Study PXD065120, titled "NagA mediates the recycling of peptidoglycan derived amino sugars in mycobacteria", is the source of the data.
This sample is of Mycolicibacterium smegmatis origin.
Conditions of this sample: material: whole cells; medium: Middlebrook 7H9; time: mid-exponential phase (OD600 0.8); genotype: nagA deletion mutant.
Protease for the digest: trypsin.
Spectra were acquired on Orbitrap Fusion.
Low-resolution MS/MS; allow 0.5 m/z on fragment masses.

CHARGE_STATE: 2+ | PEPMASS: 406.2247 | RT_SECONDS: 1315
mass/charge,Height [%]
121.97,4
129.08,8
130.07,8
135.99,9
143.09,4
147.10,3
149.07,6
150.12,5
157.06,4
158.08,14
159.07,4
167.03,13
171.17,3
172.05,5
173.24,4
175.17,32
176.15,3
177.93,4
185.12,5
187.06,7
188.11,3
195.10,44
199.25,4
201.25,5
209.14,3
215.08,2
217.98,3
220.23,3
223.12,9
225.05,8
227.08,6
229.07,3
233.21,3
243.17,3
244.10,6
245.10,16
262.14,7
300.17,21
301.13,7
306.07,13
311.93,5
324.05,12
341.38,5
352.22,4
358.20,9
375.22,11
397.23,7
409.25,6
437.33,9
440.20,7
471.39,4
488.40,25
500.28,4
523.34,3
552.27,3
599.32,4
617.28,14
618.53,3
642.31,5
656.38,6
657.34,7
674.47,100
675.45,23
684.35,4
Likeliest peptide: HGELLSR
Confidence: near certain
Modifications: none; Cleavages seen: 6 of 6; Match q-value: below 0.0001; Source protein: tRNA-dihydrouridine synthase (MSMEG_5774, A0R4B5); Location: 286-292; Protein's organism: Mycolicibacterium smegmatis; Neutral mass: 810.435 Da
Fragment assignments: y1 = 175.17, y2 = 262.14, y3 = 375.22, y4 = 488.40, y5 = 617.28, y6 = 674.47, b2 = 195.10, b3 = 324.05, b4 = 437.33, y1-NH3 = 158.08, y3-NH3 = 358.20, y5-H2O = 599.32, y6-H2O = 656.38, y6-NH3 = 657.34, b3-H2O = 306.07, a2 = 167.03, y2-NH3 or y4^2 = 245.10, y6 isotope = 675.45